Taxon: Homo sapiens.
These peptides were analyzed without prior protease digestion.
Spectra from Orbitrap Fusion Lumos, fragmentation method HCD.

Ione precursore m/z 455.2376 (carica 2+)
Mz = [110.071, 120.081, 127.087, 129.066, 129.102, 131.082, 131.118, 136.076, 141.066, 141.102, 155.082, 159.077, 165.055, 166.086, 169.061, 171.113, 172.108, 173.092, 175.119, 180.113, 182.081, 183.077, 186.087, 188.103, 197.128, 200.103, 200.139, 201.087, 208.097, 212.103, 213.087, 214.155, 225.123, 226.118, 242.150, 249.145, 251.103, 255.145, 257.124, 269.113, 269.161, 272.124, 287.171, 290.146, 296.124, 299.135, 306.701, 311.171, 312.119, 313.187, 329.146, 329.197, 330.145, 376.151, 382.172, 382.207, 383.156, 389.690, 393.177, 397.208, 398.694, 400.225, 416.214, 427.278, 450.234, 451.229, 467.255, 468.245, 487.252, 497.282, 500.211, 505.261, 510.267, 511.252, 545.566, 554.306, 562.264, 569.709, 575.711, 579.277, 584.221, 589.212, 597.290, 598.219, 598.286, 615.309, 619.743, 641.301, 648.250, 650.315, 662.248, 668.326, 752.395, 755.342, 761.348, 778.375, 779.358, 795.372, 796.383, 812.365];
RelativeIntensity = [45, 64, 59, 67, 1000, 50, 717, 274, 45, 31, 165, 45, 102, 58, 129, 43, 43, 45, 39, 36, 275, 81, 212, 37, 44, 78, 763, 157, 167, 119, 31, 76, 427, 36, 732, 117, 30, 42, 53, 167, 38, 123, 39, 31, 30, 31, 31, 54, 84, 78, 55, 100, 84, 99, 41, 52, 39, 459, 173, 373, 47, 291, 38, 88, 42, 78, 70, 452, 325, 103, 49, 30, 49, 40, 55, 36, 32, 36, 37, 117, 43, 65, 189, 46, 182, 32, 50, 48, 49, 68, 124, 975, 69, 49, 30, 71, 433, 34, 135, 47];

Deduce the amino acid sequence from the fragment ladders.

Precursor at m/z 455.2376 and 2+, hence neutral mass 908.461 Da.

y ions read from the C-terminal end; the starting point is water plus a proton (19.018):
y1 182.081: +163.063 = Y
y2 269.113: +87.032 = S
y3 397.208: +128.095 = K
y4 468.245: +71.037 = A
y5 597.290: +129.045 = E
y6 668.326: +71.036 = A
y7 796.383: +128.057 = Q
Intact peptide (MH+) less the final y ion: 113.08 = L/I

b series, read from the N-terminus, beginning at a proton (1.007):
b2 242.150: +241.143 = a gap consistent with L/I + Q
b3 313.187: +71.037 = A

Sequence matched: LQAEAKSY (theoretical mass 908.460 Da). These steps cannot tell L from I.

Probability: 0.99
Peaks accounted for: 136.076 immonium Y, 172.108 internal-QA-CO, 173.092 internal-AE-CO, 182.081 y1, 183.077 internal-AE-H2O, 200.103 internal-QA, 200.139 internal-AK, 201.087 internal-AE, 214.155 a2, 225.123 b2-NH3, 242.150 b2, 251.103 y2-H2O, 269.113 y2, 269.161 internal-AKS-H2O, 272.124 internal-AEA, 287.171 internal-AKS, 313.187 b3, 329.146 internal-QAE, 389.690 y7-H2O²⁺, 397.208 y3, 398.694 y7²⁺, 416.214 internal-EAKS, 450.234 y4-H2O, 468.245 y4, 579.277 y5-H2O, 597.290 y5, 650.315 y6-H2O, 668.326 y6, 778.375 y7-H2O, 779.358 y7-NH3, 796.383 y7